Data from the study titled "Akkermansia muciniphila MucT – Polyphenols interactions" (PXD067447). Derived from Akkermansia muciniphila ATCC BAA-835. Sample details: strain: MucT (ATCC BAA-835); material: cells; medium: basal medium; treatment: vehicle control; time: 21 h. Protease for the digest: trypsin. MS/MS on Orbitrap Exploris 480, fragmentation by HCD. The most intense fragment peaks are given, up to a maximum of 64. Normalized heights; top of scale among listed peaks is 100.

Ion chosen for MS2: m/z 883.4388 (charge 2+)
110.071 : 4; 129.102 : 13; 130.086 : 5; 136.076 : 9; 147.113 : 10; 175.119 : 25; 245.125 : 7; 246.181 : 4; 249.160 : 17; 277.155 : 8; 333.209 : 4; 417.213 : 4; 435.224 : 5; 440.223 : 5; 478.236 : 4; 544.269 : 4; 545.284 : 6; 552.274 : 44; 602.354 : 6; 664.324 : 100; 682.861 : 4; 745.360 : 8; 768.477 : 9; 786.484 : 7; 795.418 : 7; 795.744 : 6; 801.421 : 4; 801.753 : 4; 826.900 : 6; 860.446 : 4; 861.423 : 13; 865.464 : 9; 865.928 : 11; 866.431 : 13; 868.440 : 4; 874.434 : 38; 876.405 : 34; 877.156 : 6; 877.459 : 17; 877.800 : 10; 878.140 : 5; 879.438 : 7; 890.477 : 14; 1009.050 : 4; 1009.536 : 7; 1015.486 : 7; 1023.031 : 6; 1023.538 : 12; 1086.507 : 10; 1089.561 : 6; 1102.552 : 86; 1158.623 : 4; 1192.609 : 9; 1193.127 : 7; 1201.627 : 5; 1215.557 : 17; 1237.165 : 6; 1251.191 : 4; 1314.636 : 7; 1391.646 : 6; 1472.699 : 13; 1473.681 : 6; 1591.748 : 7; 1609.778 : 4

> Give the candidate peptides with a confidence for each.
* IYGTVEARPDWCISR, probability 0.99

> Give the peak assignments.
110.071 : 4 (?); 129.102 : 13 (?); 130.086 : 5 (?); 136.076 : 9 (Imm-Y); 147.113 : 10 (?); 175.119 : 25 (y1); 245.125 : 7 (y2-NH3); 246.181 : 4 (?); 249.160 : 17 (a2); 277.155 : 8 (b2); 333.209 : 4 (?); 417.213 : 4 (b4-H2O); 435.224 : 5 (b4); 440.223 : 5 (int. ARPD); 478.236 : 4 (?); 544.269 : 4 (?); 545.284 : 6 (?); 552.274 : 44 (y9(2+)); 602.354 : 6 (?); 664.324 : 100 (y5); 682.861 : 4 (?); 745.360 : 8 (y13(2+)); 768.477 : 9 (?); 786.484 : 7 (?); 795.418 : 7 (?); 795.744 : 6 (?); 801.421 : 4 (?); 801.753 : 4 (?); 826.900 : 6 (y14(2+)); 860.446 : 4 (?); 861.423 : 13 (?); 865.464 : 9 (?); 865.928 : 11 (?); 866.431 : 13 (?); 868.440 : 4 (?); 874.434 : 38 (parent-H2O(2+)); 876.405 : 34 (y7); 877.156 : 6 (?); 877.459 : 17 (?); 877.800 : 10 (?); 878.140 : 5 (?); 879.438 : 7 (?); 890.477 : 14 (b8); 1009.050 : 4 (?); 1009.536 : 7 (?); 1015.486 : 7 (y8-NH3); 1023.031 : 6 (?); 1023.538 : 12 (?); 1086.507 : 10 (y9-NH3); 1089.561 : 6 (?); 1102.552 : 86 (b10); 1158.623 : 4 (?); 1192.609 : 9 (?); 1193.127 : 7 (?); 1201.627 : 5 (?); 1215.557 : 17 (y10-NH3); 1237.165 : 6 (?); 1251.191 : 4 (?); 1314.636 : 7 (y11-NH3); 1391.646 : 6 (b12); 1472.699 : 13 (y13-NH3); 1473.681 : 6 (?); 1591.748 : 7 (b14); 1609.778 : 4 (?)

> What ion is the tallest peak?
At m/z 664.324 the ion is y5, which denotes the last 5 residues (WCISR), charge 1+.